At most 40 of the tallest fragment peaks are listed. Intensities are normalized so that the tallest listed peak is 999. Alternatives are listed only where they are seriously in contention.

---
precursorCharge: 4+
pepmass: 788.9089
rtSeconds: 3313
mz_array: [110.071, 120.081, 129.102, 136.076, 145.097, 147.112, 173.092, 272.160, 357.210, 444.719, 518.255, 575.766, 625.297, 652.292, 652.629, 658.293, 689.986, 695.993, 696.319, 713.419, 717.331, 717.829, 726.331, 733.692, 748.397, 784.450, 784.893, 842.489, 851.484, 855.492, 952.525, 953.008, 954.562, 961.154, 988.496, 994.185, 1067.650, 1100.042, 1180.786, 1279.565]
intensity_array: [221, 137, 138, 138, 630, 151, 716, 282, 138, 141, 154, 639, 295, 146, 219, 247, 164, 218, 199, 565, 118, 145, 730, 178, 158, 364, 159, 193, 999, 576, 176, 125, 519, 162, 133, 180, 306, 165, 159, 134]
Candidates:
1) TAVIDHHNFDVSDPGEHTLIVAAPENLLK, 99%
Formula: C140H218N38O45
Monoisotopic mass: 3151.5938 Da
Mass error: +4.0 ppm
Matched intensity: 81%
Neutral mass: 3151.606 Da
Order not fixed by the main ion series: T1-A2, I4-N8, S12-D13, P14-T18, P24-L28
Peak annotations: {"y1": 147.112, "y6": 713.419, "y6(2+)": 357.210, "y7": 784.450, "y8": 855.492, "y9": 954.562, "y10": 1067.650, "y16(2+)": 851.484, "y26(3+)": 961.154, "y27(3+)": 994.185, "b2": 173.092, "b3": 272.160, "b8(2+)": 444.719, "b9(2+)": 518.255, "b10(2+)": 575.766, "b11(2+)": 625.297, "b13(2+)": 726.331, "b18(3+)": 658.293, "b19(3+)": 695.993, "b20(2+)": 1100.042, "b20(3+)": 733.692, "y1-18": 129.102, "b13-18(2+)": 717.331, "b13-17(2+)": 717.829, "a2": 145.097, "immonium H": 110.071, "immonium F": 120.081}

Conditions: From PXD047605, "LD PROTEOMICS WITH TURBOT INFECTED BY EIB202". Sample species: Scophthalmus maximus. Sample details: material: liver lipid droplets; time: 48 hours post-injection; treatment: PBS injection (control). The digestion used trypsin. Fragmentation: HCD; instrument: Q Exactive HF.